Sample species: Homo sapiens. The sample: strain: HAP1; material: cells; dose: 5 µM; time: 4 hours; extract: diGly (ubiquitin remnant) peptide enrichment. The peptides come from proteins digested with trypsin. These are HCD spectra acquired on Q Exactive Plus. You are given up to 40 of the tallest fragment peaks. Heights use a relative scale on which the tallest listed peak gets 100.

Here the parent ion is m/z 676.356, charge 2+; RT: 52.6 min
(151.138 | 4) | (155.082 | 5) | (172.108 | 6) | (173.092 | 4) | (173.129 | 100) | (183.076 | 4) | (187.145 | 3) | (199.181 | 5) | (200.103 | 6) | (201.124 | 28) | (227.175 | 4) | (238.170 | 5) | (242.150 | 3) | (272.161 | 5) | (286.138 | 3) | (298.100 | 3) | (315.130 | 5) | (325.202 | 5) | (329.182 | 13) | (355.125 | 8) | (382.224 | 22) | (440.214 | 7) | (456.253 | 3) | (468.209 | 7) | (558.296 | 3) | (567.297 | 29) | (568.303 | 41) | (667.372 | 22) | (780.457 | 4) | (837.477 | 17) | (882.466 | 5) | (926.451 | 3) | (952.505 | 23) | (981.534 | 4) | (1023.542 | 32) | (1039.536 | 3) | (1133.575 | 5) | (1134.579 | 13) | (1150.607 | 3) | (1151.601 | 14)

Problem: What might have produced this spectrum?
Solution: {"SIQADGLVWGSSK(+4)": "90%"}

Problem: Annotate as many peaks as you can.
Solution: y1 = 151.138, int QA-CO = 172.108, a2 = 173.129, int QA = 200.103, b2 = 201.124, y2 = 238.170, int IQ = 242.150, int DGL = 286.138, int QAD = 315.130, y3 = 325.202, b3 = 329.182, y4 = 382.224, y11-H2O++ = 567.297, y5 = 568.303, y6 = 667.372, y7 = 780.457, y8 = 837.477, y9 = 952.505, y10 = 1023.542, y11-NH3 = 1134.579, y11 = 1151.601